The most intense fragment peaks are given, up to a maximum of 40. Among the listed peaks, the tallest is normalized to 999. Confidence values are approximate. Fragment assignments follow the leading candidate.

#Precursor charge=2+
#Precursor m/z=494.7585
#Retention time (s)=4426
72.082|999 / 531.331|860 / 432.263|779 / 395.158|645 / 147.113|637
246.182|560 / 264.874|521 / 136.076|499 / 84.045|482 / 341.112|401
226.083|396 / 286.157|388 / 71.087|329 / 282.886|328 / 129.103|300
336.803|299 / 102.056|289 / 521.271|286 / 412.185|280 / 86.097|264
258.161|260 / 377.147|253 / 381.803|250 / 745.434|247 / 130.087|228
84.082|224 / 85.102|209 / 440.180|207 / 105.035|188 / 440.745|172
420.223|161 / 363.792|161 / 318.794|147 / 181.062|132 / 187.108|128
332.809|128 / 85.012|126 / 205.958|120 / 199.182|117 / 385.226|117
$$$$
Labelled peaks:
147.113  y1
246.182  y2
432.263  y3
531.331  y4
745.434  y6
129.103  y1-H2O
130.087  y1-NH3
226.083  b2-H2O
341.112  b3-H2O
440.180  b4-H2O
102.056  a1
258.161  VW-CO internal
286.157  VW internal
385.226  VVW internal
72.082  V immonium
84.045  E-H2O immonium
84.082  K-NH3 immonium
Rank 1: ENDVVWVK
Probability: 0.99
Mods: none; Formula: C45H69N11O14; Calculated mass: 987.5025 Da; Matched intensity: 56%; Bond coverage: 5 of 7; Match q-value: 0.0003; Precursor neutral mass: 987.502 Da; Order not shown by the fragments: E1-N2, D3-V4

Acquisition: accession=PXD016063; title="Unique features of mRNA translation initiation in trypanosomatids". The study's record names Leishmania tarentolae and Trypanosoma cruzi strain CL Brener. Digestion of the proteins employed trypsin. The mass spectrometer was Q Exactive.